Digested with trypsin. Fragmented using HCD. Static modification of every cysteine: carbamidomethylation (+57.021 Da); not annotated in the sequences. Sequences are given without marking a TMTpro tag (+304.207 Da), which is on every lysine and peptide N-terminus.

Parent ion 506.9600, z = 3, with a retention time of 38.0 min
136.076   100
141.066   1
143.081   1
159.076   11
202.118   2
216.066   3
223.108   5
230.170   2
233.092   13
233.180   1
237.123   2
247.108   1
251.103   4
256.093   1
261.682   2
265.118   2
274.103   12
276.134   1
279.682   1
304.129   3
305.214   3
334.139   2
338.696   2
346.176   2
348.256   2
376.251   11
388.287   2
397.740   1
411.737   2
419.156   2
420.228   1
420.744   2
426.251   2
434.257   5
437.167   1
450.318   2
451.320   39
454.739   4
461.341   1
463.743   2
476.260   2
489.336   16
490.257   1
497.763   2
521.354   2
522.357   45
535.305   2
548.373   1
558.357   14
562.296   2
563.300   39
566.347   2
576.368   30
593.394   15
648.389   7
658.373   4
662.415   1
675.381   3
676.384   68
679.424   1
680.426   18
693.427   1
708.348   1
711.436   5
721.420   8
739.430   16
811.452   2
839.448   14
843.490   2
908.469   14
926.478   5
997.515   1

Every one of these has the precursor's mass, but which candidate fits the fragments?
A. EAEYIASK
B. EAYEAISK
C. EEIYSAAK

Best fit: C
In terms of matched b and y ions, the counts are 2 for A, 2 for B and 12 for C.

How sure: 0.99
Peak assignments:
136.08,imm Y
676.38,b3
522.36,y2
563.30,b2
451.32,y1
576.37,y3-NH3
680.43,y4
593.39,y3
839.45,b4
908.47,b5-H2O
233.09,int(YS-H2O)
159.08,int(SA)
648.39,a3
223.11,int(YS-CO)
434.26,b1
926.48,b5
251.10,int(YS)
658.37,b3-H2O
305.21,cleaved tag
843.49,y5
535.31,a2
811.45,a4
261.68,y2^2
997.52,b6
143.08,int(AA)
662.42,y4-H2O
141.07,int(SA-H2O)